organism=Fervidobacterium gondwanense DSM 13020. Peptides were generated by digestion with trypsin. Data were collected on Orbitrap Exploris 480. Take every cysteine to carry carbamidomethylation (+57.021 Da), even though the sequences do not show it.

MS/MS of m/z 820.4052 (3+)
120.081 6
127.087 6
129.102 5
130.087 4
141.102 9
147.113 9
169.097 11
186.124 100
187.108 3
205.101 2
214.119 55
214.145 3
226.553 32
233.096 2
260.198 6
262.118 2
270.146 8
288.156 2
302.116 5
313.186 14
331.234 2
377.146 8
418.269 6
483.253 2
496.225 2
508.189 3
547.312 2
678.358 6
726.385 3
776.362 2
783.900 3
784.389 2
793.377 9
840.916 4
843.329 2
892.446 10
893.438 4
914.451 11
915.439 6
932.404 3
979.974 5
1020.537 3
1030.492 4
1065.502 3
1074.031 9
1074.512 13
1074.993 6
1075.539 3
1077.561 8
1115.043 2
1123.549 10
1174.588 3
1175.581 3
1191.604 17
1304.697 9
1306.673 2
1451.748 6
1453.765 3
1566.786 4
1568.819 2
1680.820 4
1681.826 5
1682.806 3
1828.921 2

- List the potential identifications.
  #1 NVVSTMFNDFINGKVDMESAIK: 0.99

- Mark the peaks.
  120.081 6 immonium F
127.087 6 ?
129.102 5 y1-H2O
130.087 4 y1-NH3
141.102 9 ?
147.113 9 y1
169.097 11 internal VS-H2O
186.124 100 a2
187.108 3 internal VS
205.101 2 internal TM-CO
214.119 55 b2
214.145 3 ?
226.553 32 ?
233.096 2 internal TM
260.198 6 y2
262.118 2 internal FN
270.146 8 internal VST-H2O
288.156 2 internal VST
302.116 5 ?
313.186 14 b3
331.234 2 y3
377.146 8 internal FND
418.269 6 y4
483.253 2 b5-H2O
496.225 2 ?
508.189 3 internal MFND
547.312 2 y5
678.358 6 y6
726.385 3 y13^2+
776.362 2 y7-NH3
783.900 3 y14^2+
784.389 2 b14^2+
793.377 9 y7
840.916 4 y15^2+
843.329 2 ?
892.446 10 y8
893.438 4 ?
914.451 11 y16^2+
915.439 6 ?
932.404 3 ?
979.974 5 y17^2+
1020.537 3 y9
1030.492 4 y18^2+
1065.502 3 y19-NH3^2+
1074.031 9 y19^2+
1074.512 13 ?
1074.993 6 ?
1075.539 3 ?
1077.561 8 y10
1115.043 2 y20-NH3^2+
1123.549 10 y20^2+
1174.588 3 y11-NH3
1175.581 3 y11-NH3 13C
1191.604 17 y11
1304.697 9 y12
1306.673 2 ?
1451.748 6 y13
1453.765 3 ?
1566.786 4 y14
1568.819 2 ?
1680.820 4 y15
1681.826 5 y15 13C
1682.806 3 ?
1828.921 2 ?

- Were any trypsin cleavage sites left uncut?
  1, on the C-terminal side of K14.

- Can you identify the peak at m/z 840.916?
  The peak at m/z 840.916 comes from y15^2+, that is, the last 15 residues (NDFINGKVDMESAIK), charge 2+.